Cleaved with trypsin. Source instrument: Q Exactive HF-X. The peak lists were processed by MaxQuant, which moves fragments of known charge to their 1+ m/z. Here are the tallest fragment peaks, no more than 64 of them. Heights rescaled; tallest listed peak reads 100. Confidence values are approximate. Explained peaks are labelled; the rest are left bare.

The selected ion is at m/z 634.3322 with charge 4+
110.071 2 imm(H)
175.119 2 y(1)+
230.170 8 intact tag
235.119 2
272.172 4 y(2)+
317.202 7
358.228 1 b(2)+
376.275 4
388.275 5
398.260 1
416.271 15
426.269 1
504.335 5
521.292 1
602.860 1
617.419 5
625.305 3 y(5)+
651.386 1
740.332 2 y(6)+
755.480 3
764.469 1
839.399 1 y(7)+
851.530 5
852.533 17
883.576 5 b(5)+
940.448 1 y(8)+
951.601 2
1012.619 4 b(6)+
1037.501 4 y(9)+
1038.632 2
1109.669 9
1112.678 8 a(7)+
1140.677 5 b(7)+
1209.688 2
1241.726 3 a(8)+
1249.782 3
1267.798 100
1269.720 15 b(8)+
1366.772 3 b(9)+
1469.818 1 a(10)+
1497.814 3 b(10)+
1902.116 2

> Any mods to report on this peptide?
Modified: yes (a TMT 6/10/11-plex tag on the N-terminus and a TMT 6/10/11-plex tag on K5).

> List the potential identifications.
[TMT6plex]-AGPAK[TMT6plex]EQEPMPTVDSHEPR
Est. probability: 99%

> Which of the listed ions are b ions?
b2, b5, b6, b7, b8, b9 and b10.

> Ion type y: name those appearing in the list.
y1, y2, y5, y6, y7, y8 and y9.

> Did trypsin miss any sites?
No cut occurred after K5, so the count is 1.